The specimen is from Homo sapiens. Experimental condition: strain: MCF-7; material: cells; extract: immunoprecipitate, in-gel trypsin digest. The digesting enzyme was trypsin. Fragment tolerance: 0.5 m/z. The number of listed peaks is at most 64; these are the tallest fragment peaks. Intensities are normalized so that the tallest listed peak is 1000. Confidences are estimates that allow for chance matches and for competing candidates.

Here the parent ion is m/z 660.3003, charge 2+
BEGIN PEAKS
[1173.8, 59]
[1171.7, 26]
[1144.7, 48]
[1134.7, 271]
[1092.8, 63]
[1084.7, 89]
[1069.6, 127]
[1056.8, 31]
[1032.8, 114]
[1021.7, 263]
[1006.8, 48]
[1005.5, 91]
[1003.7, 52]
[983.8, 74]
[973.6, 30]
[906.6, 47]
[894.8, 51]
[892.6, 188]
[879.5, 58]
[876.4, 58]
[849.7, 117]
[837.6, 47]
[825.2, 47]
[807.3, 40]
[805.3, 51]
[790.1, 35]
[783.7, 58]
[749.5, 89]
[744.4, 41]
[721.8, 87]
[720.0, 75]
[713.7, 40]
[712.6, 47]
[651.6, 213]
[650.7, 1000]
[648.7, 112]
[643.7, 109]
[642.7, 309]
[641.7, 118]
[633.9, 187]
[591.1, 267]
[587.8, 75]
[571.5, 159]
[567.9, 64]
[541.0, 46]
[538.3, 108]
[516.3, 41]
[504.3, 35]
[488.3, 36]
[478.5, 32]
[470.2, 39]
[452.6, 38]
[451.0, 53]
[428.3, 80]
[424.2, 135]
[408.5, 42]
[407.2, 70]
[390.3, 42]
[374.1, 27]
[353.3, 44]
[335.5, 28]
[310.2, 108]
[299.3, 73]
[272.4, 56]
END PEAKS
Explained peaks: 1005.5 -> b9, 825.2 -> b8-NH3
Top hit: (-17.03)-QQPM(+15.99)EGATYAPK
ID confidence: 0.60
Other contenders: something unlisted [0.40]
Neutral mass: 1318.586 Da